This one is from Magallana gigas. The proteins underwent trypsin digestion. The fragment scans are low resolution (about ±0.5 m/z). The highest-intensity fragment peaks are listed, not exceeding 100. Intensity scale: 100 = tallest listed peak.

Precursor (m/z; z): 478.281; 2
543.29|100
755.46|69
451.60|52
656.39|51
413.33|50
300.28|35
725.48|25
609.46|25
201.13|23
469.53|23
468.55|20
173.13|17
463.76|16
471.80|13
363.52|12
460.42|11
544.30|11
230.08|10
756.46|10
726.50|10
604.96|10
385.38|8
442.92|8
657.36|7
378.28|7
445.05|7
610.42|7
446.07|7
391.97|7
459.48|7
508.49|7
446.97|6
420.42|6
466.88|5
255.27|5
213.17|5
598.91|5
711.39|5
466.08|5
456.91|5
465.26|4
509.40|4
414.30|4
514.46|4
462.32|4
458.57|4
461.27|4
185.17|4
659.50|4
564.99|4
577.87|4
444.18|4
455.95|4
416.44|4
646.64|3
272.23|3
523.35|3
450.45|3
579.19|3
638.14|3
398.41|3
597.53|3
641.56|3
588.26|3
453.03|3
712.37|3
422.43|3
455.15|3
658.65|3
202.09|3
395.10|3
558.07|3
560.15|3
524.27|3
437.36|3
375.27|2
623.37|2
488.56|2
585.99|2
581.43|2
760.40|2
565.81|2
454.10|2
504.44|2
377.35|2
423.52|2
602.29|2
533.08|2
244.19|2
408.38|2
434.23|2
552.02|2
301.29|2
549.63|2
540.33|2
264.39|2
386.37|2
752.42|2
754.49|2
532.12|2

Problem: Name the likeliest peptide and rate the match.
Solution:
  SLVIPAGGGGK	99%

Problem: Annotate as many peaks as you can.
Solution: 375.27 -> y5, 543.29 -> y7, 656.39 -> y8, 755.46 -> y9, 201.13 -> b2, 300.28 -> b3, 413.33 -> b4, 581.43 -> b6, 752.42 -> b9, 244.19 -> y3-NH3, 173.13 -> a2, 385.38 -> a4, 469.53 -> prec-H2O^2+, 414.30 -> b4 M+1, 544.30 -> y7 M+1, 657.36 -> y8 M+1, 756.46 -> y9 M+1

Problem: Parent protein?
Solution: Gamma-soluble NSF attachment protein (A0A8W8JUG2), residues 275 to 285.

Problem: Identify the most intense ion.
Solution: Assignment for m/z 543.29: y7, i.e. the last 7 residues (PAGGGGK), charge 1+.